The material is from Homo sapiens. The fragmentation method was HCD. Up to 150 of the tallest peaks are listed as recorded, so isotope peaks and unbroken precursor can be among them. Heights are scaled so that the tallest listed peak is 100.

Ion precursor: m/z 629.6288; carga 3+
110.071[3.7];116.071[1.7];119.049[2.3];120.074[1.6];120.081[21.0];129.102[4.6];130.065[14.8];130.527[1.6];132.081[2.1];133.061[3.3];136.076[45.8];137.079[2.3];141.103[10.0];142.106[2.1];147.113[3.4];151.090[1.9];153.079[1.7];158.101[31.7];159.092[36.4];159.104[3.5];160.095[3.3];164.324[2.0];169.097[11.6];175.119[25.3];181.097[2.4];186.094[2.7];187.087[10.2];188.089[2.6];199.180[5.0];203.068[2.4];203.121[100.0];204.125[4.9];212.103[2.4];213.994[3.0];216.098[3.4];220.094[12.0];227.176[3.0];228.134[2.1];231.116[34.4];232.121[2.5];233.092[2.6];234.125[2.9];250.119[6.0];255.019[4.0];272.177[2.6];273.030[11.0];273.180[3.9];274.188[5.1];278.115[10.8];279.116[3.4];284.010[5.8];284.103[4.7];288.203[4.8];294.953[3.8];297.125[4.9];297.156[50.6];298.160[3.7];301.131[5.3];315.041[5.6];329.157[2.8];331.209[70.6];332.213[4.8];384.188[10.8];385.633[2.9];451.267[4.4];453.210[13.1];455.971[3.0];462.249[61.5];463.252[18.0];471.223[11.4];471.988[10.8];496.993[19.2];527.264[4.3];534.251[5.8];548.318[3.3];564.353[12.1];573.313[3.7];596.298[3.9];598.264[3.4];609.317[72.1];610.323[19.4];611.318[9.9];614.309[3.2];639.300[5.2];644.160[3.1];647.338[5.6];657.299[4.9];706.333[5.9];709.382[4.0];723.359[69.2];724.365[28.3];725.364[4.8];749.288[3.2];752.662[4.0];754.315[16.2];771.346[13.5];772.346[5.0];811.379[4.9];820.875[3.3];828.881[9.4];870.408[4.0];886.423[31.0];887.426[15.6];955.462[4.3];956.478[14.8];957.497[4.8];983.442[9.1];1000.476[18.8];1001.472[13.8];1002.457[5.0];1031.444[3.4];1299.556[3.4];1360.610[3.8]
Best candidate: MVPAQSSWNYNFMGVR
Conf.: confident, 99%
PTMs: none
Chemical formula: C84H123N23O23S2
Calculated monoisotopic mass: 1885.8604 Da
Explained intensity: 67%
Protein: Pre-mRNA-processing-splicing factor 8 (PRPF8, Q6P2Q9)
Stretches of unproven order: M1-V2, P3-Q5, S6-N9
Peak annotations:
120.08	F immonium
136.08	Y immonium
137.08	Y immonium 13C
141.10	int PA-CO
142.11	int PA-CO 13C
159.09	W immonium
160.10	W immonium 13C
169.10	int PA
175.12	y1
203.12	a2
204.13	a2 13C
216.10	int QS
231.12	b2
232.12	b2 13C
250.12	int NY-CO
274.19	y2
278.12	int NY
279.12	int FM
297.16	int PAQ
298.16	int PAQ 13C
301.13	int WN
331.21	y3
332.21	y3 13C
384.19	int PAQS
462.25	y4
463.25	y4 13C
527.26	b5
609.32	y5
610.32	y5 13C
657.30	int PAQSSW
706.33	y6-NH3
723.36	y6
724.37	y6 13C
725.36	y6 13C2
771.35	y13-H2O 2+
828.88	y14 2+
886.42	y7
887.43	y7 13C
983.44	b9-H2O
1360.61	y11